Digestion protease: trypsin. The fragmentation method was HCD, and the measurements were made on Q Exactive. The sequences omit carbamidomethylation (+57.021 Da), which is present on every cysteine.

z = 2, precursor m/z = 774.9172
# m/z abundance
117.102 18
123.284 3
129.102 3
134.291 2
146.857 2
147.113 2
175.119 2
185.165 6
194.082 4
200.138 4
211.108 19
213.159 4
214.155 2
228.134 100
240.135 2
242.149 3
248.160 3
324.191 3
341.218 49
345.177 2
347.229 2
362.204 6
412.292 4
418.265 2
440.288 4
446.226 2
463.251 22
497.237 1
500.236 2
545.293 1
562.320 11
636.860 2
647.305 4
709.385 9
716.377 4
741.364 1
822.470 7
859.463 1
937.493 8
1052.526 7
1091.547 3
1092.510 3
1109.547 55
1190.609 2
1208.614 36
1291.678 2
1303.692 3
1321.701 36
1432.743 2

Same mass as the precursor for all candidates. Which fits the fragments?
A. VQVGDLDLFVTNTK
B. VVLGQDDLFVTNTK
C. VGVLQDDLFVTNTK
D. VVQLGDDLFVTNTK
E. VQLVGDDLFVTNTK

E. In terms of matched b and y ions, the counts are 10 for A, 9 for B, 9 for C, 11 for D and 15 for E.

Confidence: 99%
Identified fragments: b2 = 228.134, y10 = 1109.547, b3 = 341.218, y12 = 1321.701, y11 = 1208.614, y4 = 463.251, b2-NH3 = 211.108, y5 = 562.320, y6 = 709.385, y8 = 937.493, y9 = 1052.526, y7 = 822.470, y3 = 362.204, int. LV-CO = 185.165, y13-H2O²⁺ = 716.377, int. LV = 213.159, a4 = 412.292, b4 = 440.288, a2 = 200.138, b3-NH3 = 324.191, int. QL = 242.149, y1-H2O = 129.102, y2 = 248.160, y12-H2O = 1303.692, y13-NH3 = 1432.743, y11-H2O = 1190.609, int. QL-CO = 214.155, y1 = 147.113, y4-NH3 = 446.226, y3-NH3 = 345.177, y5-NH3 = 545.293